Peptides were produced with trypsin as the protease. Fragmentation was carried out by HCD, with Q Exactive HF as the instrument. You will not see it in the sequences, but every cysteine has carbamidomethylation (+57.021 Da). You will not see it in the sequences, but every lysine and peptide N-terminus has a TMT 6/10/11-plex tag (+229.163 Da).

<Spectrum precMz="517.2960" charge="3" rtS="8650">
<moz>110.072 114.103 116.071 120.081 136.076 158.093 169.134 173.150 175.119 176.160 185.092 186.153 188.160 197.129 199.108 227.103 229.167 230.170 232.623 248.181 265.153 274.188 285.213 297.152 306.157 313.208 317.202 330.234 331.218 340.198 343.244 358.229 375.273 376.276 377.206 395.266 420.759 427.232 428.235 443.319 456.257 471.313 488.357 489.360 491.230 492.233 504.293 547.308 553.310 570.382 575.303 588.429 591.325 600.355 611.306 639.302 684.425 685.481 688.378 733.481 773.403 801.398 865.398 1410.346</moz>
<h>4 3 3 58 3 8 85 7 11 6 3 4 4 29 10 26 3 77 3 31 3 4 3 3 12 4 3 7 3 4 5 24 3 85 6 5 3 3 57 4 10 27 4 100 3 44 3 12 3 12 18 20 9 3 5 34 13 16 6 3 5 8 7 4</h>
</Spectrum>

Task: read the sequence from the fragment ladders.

A precursor at m/z 517.2960 with charge 3+ means a neutral mass of 1548.866 Da.

With water plus a proton (19.018) as the starting point, the y ladder from the C-terminus reads:
y1 376.276: +357.258 = K(+229.16)
y2 489.360: +113.084 = L/I
y3 588.429: +99.069 = V
y4 685.481: +97.052 = P
From: last y ion; to: whole peptide (MH+); difference: 864.39 = unidentified residues

From the N-terminus, the b series, with one proton (1.007) as its origin:
b1 377.206: +376.199 = M(+15.99) with the terminal +229.16
b2 492.233: +115.027 = D
b3 639.302: +147.069 = F
b5 865.398: +226.096 = possibly E + P (order not shown)

These steps get as far as M(ox)DF[226.096]PVLK, leaving the gaps open. L is written for L/I.

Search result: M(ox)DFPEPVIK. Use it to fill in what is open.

PE weighs 226.095, for the gap of 226.096.
The peptide's calculated mass is 1548.863 Da.

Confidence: confident
What each peak is: imm F 120.081, intact tag 230.170, y4^2+ 343.244, y1 376.276, b1 377.206, b2-64 428.235, y2 489.360, b2 492.233, b3-64 575.303, y3 588.429, a3 611.306, b3 639.302, y4 685.481, b5-64 801.398, b5 865.398